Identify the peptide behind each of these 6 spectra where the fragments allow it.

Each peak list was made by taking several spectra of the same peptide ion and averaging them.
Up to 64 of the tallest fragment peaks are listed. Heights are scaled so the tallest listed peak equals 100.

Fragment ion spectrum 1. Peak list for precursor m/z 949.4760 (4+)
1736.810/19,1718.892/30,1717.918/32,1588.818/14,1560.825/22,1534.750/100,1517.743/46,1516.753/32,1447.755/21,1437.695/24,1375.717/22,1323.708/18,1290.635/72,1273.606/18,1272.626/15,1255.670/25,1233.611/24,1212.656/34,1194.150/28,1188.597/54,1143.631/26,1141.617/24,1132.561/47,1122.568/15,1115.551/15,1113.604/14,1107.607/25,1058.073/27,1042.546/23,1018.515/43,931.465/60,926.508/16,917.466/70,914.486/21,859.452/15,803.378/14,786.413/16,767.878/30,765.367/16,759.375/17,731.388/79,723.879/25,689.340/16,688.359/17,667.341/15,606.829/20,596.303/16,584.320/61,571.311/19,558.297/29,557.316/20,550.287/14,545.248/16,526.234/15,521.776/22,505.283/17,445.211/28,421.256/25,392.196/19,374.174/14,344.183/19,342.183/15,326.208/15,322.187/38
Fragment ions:
- 322.187: y2
- 342.183: internal PLM
- 421.256: y3
- 521.776: b9²⁺
- 571.311: b10²⁺
- 584.320: y4
- 606.829: b11²⁺
- 688.359: b12²⁺
- 723.879: b13²⁺
- 731.388: y5
- 767.878: y12²⁺
- 859.452: b16²⁺
- 914.486: b8
- 917.466: y6
- 1018.515: y7
- 1042.546: b9
- 1122.568: b21-NH3²⁺
- 1132.561: y8
- 1141.617: b10
- 1212.656: b11
- 1233.611: y9
- 1272.626: y10-H2O
- 1273.606: y10-NH3
- 1290.635: y10
- 1375.717: b12
- 1437.695: y11
- 1534.750: y12
- 1717.918: b16
- 1736.810: y14
Possible identities:
1. IRVGMTQQQVAYALGTPLMSDPFGTNTWFYVFR, 0.99

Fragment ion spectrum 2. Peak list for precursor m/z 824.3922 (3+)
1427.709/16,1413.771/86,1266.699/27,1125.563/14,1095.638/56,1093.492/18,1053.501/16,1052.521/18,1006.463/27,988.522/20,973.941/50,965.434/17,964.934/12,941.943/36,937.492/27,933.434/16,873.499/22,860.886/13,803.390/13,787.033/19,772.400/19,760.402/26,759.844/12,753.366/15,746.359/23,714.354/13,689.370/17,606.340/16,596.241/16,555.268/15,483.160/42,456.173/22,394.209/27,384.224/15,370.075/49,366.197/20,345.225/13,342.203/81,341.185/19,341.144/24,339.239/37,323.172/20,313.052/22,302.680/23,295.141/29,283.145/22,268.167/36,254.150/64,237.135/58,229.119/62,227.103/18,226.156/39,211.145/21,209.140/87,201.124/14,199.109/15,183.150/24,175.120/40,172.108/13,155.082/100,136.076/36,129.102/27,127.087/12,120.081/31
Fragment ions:
- 120.081: Imm-F
- 175.120: y1
- 183.150: a2
- 211.145: b2
- 254.150: internal PGV
- 268.167: b3
- 341.144: internal PEN
- 341.185: internal PGVS
- 345.225: y3
- 456.173: internal PENN(deam)
- 606.340: y5
- 689.370: y6-CH4SO
- 714.354: y14-CH4SO²⁺
- 746.359: y14²⁺
- 753.366: y6
- 760.402: y7-CH4SO
- 860.886: y16²⁺
- 873.499: y8-CH4SO
- 933.434: b19²⁺
- 937.492: y8
- 941.943: y18-CH4SO²⁺
- 964.934: y18-H2O²⁺
- 965.434: y18-NH3²⁺
- 973.941: y18²⁺
- 988.522: y9-CH4SO
- 1052.521: y9
- 1093.492: y21-H2O²⁺
- 1427.709: y14-CH4SO
Possible identities:
1. IPGVSAPENN(deam)GTGSHDLAM(ox)NFGIR, 0.55
2. IPGVSAPEN(deam)NGTGSHDLAM(ox)NFGIR, 0.35
Too few site-determining ions to place the modification firmly.

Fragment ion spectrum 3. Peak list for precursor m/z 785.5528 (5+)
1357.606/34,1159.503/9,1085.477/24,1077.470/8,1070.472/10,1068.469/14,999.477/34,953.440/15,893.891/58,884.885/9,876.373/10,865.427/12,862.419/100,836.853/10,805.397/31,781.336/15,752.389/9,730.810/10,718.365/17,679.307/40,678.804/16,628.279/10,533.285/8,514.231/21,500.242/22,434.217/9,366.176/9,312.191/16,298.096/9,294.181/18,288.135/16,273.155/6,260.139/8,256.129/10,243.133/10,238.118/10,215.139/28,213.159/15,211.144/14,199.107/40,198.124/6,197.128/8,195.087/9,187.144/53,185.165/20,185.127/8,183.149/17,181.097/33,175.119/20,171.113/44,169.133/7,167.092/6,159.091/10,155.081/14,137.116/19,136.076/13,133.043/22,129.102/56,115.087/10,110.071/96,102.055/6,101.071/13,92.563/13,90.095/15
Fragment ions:
- 101.071: Imm-Q
- 102.055: Imm-E
- 110.071: Imm-H
- 133.043: Imm-C(cam)
- 155.081: internal PG
- 167.092: internal HG-CO
- 171.113: internal PT-CO
- 175.119: y1
- 181.097: internal PT-H2O
- 183.149: a2
- 187.144: internal TL-CO
- 195.087: internal HG
- 197.128: internal TL-H2O
- 199.107: internal PT
- 211.144: b2
- 215.139: internal TL
- 238.118: internal PGT-H2O
- 243.133: internal LE
- 256.129: internal PGT
- 294.181: b3-H2O
- 298.096: internal C(cam)H
- 312.191: b3
- 434.217: y3
- 500.242: y9²⁺
- 533.285: y4
- 628.279: internal PQTCPT
- 679.307: y12²⁺
- 718.365: y6
- 730.810: y13²⁺
- 781.336: y14²⁺
- 805.397: y7
- 836.853: y15-NH3²⁺
- 862.419: y8
- 884.885: y16-H2O²⁺
- 893.891: y16²⁺
- 999.477: y9
- 1085.477: y20²⁺
- 1159.503: y10
- 1357.606: y12
Possible identities:
1. IPTLEEC(cam)DVC(cam)HGSGAKPGTQPQTCPTC(cam)HGSGQVQMR, 0.90

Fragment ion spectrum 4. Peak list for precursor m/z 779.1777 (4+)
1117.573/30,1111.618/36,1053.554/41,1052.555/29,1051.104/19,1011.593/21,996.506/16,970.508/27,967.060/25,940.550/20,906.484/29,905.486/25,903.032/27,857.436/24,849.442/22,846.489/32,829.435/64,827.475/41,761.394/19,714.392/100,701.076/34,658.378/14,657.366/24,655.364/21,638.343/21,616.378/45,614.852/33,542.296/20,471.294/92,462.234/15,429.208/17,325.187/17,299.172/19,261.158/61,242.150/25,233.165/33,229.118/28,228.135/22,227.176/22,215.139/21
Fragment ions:
- 227.176: internal IL
- 228.135: internal IN
- 229.118: internal DI
- 261.158: y2
- 299.172: internal NAI
- 325.187: internal PIN
- 429.208: internal PIM(ox)A
- 471.294: y4
- 542.296: b6
- 638.343: b7-NH3
- 655.364: b7
- 657.366: y5
- 658.378: y5 M+1
- 714.392: y6
- 827.475: y7
- 829.435: a9
- 857.436: b9
- 940.550: y8
- 970.508: b10
- 1011.593: y9
- 1117.573: b11
Possible identities:
1. IAATNAISDIFAMGGKPIM(ox)AIAILGWPINK, 0.55
2. IAATNAISDIFAM(ox)GGKPIMAIAILGWPINK, 0.35
Too few site-determining ions to place the modification firmly.

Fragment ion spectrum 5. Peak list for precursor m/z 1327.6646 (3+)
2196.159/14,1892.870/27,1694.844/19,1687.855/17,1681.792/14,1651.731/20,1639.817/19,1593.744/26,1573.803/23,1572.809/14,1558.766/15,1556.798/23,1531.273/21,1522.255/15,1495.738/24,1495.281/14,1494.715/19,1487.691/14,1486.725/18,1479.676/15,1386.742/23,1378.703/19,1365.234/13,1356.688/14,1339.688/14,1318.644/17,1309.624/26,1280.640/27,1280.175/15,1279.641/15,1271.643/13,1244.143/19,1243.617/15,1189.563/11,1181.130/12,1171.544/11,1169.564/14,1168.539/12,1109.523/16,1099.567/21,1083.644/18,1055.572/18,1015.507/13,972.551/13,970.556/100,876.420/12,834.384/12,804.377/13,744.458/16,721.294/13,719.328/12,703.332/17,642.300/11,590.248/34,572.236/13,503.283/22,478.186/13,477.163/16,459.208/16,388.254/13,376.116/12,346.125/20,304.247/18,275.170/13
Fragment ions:
- 275.170: y2
- 346.125: internal TDE
- 376.116: internal DEM
- 388.254: y3
- 459.208: b4
- 477.163: internal TDEM
- 503.283: y4
- 572.236: b5-H2O
- 590.248: b5
- 703.332: b6
- 744.458: y6
- 834.384: b7
- 970.556: y8
- 1055.572: y19²⁺
- 1083.644: y9
- 1271.643: y23-NH3²⁺
- 1280.175: y23²⁺
- 1378.703: y25-NH3²⁺
- 1386.742: y12
- 1495.281: y27²⁺
- 1522.255: y28-NH3²⁺
- 1572.809: y14
- 1573.803: y14 M+1
- 1639.817: y30²⁺
- 1687.855: y15
Possible identities:
1. ITDEMLMSASETLAQYSPLVLN(deam)GEGM(ox)VLPELKDIQK, 0.90

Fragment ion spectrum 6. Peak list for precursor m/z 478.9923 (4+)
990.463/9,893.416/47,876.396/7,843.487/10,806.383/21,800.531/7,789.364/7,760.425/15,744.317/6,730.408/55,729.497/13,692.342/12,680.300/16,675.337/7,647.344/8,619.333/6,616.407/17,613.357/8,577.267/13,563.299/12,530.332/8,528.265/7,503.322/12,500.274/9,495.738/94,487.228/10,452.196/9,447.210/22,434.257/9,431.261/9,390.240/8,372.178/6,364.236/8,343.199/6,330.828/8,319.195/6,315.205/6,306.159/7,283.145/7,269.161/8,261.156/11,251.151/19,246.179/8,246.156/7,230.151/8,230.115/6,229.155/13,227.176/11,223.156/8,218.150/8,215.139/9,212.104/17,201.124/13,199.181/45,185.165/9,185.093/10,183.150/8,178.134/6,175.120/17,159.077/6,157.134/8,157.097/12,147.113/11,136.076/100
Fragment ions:
- 136.076: Imm-Y
- 157.097: internal PS-CO
- 175.120: y1
- 185.093: internal PS
- 261.156: internal LF
- 306.159: y2
- 330.828: y8³⁺
- 372.178: internal EEL
- 434.257: y3
- 447.210: y7²⁺
- 487.228: y8-NH3²⁺
- 495.738: y8²⁺
- 500.274: b4
- 563.299: y4
- 577.267: y9²⁺
- 613.357: b5
- 692.342: y5
- 760.425: b6
- 789.364: y6-NH3
- 806.383: y6
- 876.396: y7-NH3
- 893.416: y7
- 990.463: y8
Possible identities:
1. IKEELFYPSNEEKMR, 0.99

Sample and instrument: Sample: Escherichia coli. How were the ions fragmented? By HCD.